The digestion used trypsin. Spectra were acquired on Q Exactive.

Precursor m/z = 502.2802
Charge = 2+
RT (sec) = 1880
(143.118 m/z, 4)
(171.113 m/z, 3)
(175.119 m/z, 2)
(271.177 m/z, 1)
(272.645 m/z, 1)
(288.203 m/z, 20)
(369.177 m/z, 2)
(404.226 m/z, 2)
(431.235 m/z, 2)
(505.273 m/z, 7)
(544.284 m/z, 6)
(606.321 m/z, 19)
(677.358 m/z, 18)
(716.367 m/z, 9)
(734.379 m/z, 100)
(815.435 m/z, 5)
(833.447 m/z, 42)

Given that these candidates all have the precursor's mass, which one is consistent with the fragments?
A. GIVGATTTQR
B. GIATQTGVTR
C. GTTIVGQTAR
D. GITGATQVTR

A, namely GIVGATTTQR. Count the b and y ions that match: 8 for A, 3 for B, 1 for C and 3 for D.

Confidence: almost certain, 99%
Assigned peaks:
143.118 → a2+
171.113 → b2+
175.119 → y1+
404.226 → y3+
505.273 → y4+
606.321 → y5+
677.358 → y6+
716.367 → y7-H2O+
734.379 → y7+
815.435 → y8-H2O+
833.447 → y8+